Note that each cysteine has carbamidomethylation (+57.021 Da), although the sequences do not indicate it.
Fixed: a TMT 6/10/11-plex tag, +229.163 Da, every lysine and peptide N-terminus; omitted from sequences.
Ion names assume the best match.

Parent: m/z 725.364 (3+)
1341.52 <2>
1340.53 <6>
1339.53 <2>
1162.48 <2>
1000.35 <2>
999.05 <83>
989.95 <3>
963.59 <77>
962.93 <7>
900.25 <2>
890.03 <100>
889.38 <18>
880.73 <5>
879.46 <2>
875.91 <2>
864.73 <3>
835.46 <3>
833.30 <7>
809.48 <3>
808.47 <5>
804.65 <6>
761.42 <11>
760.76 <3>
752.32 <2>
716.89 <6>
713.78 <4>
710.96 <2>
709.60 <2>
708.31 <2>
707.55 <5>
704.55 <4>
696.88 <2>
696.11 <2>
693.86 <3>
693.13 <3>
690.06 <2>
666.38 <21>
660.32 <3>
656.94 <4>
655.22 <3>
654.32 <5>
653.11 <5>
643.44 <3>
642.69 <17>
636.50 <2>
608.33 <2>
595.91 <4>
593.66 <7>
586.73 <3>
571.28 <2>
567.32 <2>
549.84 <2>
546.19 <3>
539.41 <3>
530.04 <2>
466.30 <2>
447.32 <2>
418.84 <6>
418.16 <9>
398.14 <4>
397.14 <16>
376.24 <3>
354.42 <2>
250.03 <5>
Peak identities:
250.03,y(2)
397.14,y(3)
567.32,y(5)
654.32,y(6)
1339.53,y(13)
466.30,b(2)
608.33,b(4)
707.55,b(5)
354.42,b(5) 2+
835.46,b(6)
418.16,b(6) 2+
653.11,b(11) 2+
804.65,b(14) 2+
889.38,b(16) 2+
962.93,b(17) 2+
398.14,y(3) 13C
Candidate peptides:
  VHAAVQPGSLDSESGIFAC	0.99
Mods: only the fixed ones; Formula: C91[13C]4H149N24[15N]O31S; Calculated mass: 2173.0677 Da; Share of listed intensity explained: 17%; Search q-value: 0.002; Precursor neutral mass: 2173.070 Da

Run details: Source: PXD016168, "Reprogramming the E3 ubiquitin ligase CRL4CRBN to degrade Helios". This sample is of Homo sapiens origin. Recorded for this sample: run type: fraction series; strain: Jurkat; material: cells; health: T-cell acute lymphoblastic leukemia cell line; time: 4 hours; tmt channels: vehicle (DMSO) x3, ALV1 1 µM, ALV2 1 µM; fraction: 4. Cleaved with trypsin. Run on Orbitrap Fusion Lumos, fragmented with CID. MS2 resolution: low (0.5 m/z tolerance).